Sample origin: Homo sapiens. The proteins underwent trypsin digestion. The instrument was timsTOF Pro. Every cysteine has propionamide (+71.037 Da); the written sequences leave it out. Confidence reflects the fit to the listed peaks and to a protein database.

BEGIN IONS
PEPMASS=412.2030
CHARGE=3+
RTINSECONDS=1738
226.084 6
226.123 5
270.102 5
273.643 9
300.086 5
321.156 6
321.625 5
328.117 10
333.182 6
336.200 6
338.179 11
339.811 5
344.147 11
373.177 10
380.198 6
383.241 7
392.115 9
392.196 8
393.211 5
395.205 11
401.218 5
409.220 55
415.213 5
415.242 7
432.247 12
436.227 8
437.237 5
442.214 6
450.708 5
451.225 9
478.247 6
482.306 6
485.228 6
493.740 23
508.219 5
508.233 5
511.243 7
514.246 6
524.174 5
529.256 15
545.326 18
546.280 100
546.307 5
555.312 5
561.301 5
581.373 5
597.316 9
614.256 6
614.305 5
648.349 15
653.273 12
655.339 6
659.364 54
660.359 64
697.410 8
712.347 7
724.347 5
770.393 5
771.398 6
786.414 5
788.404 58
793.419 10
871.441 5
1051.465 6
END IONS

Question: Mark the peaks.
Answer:
338.18	y2+
409.22	y3+
546.28	y4+
273.64	y4++
659.36	y5+
788.40	y6+
321.16	y2-NH3+
392.20	y3-NH3+
529.26	y4-NH3+
770.39	y6-H2O+
871.44	y7-CH4SO+
392.12	internal DM[+15.9949]E

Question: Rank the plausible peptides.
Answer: ALDM[+15.9949]EIHAYR, probability 99%